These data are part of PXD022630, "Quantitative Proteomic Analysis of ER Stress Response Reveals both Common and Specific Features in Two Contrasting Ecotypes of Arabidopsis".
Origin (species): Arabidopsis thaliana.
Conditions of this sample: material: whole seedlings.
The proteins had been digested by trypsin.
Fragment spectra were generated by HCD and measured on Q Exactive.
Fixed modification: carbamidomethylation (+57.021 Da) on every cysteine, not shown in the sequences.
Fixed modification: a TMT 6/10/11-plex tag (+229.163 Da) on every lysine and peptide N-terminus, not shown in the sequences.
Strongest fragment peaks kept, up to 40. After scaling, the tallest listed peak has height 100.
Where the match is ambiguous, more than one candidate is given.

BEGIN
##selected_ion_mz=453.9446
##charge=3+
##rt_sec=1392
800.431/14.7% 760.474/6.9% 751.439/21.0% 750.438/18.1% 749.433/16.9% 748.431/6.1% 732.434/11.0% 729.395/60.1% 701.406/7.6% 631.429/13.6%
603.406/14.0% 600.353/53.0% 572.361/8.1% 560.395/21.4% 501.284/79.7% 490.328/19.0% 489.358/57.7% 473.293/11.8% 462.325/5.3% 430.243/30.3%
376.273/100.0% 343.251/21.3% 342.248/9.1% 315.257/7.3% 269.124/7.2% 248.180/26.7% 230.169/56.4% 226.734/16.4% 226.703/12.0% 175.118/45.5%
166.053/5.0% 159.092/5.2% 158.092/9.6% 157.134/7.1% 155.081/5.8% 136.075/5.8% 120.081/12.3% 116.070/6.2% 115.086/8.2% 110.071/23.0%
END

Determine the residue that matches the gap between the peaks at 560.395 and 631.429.
Taking the difference yields 71.034, in agreement with alanine (A), residue mass 71.037.

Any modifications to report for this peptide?
No, nothing to report.

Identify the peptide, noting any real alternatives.
AEAVEAALK
Assignment confidence: confident

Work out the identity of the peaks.
376.273: y(1), 489.358: y(2), 560.395: y(3), 631.429: y(4), 760.474: y(5), 501.284: b(3), 600.353: b(4), 729.395: b(5), 800.431: b(6), 473.293: a(3), 572.361: a(4), 701.406: a(5), 230.169: whole tag

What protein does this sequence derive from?
6-phosphogluconolactonase 3, chloroplastic (PGL3, Q84WW2), residues 288 to 296 (other genes whose proteins hold it: 2).

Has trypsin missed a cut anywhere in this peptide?
None present.